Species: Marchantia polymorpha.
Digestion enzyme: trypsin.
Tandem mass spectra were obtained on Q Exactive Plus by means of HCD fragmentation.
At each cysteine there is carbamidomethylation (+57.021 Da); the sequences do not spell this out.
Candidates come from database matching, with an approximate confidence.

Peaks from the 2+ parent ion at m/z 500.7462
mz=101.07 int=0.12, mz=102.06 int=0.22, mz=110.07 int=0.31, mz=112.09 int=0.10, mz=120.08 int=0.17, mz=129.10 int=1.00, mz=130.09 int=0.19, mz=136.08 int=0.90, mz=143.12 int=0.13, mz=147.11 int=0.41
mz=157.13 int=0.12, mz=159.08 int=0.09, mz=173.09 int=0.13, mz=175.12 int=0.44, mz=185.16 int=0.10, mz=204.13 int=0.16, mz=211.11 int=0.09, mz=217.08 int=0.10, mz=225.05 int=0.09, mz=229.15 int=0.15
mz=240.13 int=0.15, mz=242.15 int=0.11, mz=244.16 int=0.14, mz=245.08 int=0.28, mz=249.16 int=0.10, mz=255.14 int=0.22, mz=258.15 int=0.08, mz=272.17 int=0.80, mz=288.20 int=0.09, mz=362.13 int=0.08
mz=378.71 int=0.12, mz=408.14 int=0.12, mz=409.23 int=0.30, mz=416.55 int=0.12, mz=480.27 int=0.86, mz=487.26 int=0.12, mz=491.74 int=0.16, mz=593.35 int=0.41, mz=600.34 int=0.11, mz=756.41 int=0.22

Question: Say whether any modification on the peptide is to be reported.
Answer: No reportable modification.

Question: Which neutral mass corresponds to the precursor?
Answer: 999.478 Da [(m/z − 1.00728) × 2].

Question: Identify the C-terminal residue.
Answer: R (arginine).

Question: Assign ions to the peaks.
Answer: y1 = 175.12; y2 = 272.17; y3 = 409.23; y4 = 480.27; y5 = 593.35; y6 = 756.41; y6++ = 378.71; b2 = 245.08; b3 = 408.14; y2-NH3 = 255.14; a1 = 102.06; a2 = 217.08; precursor-H2O++ = 491.74; imm(H) = 110.07; imm(R-NH3) = 112.09; imm(Y) = 136.08

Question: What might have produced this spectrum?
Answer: EDYLAHPR
Confidence: 99%
Also possible: nothing close